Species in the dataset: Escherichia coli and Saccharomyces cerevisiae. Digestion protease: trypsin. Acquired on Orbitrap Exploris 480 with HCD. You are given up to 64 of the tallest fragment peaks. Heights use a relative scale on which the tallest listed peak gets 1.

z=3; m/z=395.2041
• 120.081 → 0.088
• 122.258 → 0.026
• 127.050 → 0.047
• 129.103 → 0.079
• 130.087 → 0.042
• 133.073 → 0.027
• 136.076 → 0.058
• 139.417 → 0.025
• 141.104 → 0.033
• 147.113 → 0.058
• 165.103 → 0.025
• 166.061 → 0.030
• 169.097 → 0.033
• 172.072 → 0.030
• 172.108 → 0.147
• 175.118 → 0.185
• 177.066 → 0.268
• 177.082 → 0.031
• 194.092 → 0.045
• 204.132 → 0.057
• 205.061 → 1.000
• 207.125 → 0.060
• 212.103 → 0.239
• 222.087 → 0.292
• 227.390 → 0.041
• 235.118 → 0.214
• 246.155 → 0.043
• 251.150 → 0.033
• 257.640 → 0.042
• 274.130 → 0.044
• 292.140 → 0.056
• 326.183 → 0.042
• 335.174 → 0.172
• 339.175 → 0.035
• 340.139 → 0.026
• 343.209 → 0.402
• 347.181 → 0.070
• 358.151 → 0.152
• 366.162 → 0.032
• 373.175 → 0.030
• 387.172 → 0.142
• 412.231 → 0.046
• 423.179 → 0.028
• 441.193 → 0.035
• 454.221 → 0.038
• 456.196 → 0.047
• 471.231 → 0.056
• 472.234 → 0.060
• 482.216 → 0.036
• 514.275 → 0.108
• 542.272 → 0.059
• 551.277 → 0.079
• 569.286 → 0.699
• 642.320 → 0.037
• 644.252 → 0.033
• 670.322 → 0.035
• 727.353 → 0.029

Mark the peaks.
| m/z | ion |
|---|---|
| 175.12 | y1 +R |
| 246.16 | y2 +A |
| 343.21 | y3 +P |
| 172.11 | y3^2 |
| 514.28 | y5 +GN |
| 257.64 | y5^2 |
| 358.15 | b3 +GYH |
| 471.23 | b4 +L |
| 542.27 | b5 +A |
| 727.35 | b7 +QG |
| 326.18 | y3-17 |
| 340.14 | b3-18 |
| 136.08 | imm Y |

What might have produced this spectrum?
GYHLAQGNPAR 0.99

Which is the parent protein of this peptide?
Inorganic triphosphatase (ygiF, P30871, Escherichia coli), residues 195 to 205.

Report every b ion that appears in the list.
b3, b4, b5 and b7.